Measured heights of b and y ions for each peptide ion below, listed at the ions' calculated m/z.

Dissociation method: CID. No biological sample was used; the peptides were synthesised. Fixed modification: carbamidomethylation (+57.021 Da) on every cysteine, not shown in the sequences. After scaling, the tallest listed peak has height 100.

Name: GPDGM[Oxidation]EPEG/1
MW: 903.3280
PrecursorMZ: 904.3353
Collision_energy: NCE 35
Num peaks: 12
270.108 7 b3
302.135 11 y3
327.130 2 b4
431.177 7 y4
474.165 8 b5
578.213 2 y5
603.208 100 b6
635.234 10 y6
700.261 7 b7
750.261 4 y7
829.303 46 b8
847.314 4 y8

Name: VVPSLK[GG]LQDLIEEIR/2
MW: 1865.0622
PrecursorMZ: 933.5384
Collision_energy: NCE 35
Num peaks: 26
288.203 1 y2
417.246 2 y3
546.288 5 y4
547.814 1 b9++
659.372 3 y5
660.898 1 b11++
738.451 2 b6
742.428 3 y11++
772.456 4 y6
785.944 1 y12++
789.940 2 b13++
834.470 100 y13++
846.483 2 b14++
851.535 2 b7
884.004 3 y14++
887.483 4 y7
979.594 2 b8
1015.542 4 y8
1094.620 3 b9
1128.626 6 y9
1207.704 1 b10
1320.789 2 b11
1370.764 3 y10
1449.831 1 b12
1667.933 1 y13
1691.958 1 b14

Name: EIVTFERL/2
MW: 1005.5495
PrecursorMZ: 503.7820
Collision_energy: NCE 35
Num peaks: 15
243.134 17 b2
288.203 26 y2
333.184 7 y5++
342.202 9 b3
382.719 32 y6++
417.246 62 y3
438.235 10 b7++
439.261 4 y7++
443.250 5 b4
564.314 77 y4
590.318 3 b5
665.362 100 y5
719.361 1 b6
764.430 38 y6
875.462 2 b7

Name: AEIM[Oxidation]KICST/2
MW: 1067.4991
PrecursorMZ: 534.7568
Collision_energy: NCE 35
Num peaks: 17
201.087 10 b2
207.098 7 y2
314.171 7 b3
367.128 15 y3
431.712 8 b7++
434.717 100 y7++
461.206 24 b4
475.228 34 b8++
480.212 14 y4
499.238 3 y8++
589.301 5 b5
608.307 16 y5
702.385 24 b6
755.343 25 y6
862.416 28 b7
868.427 19 y7
949.448 5 b8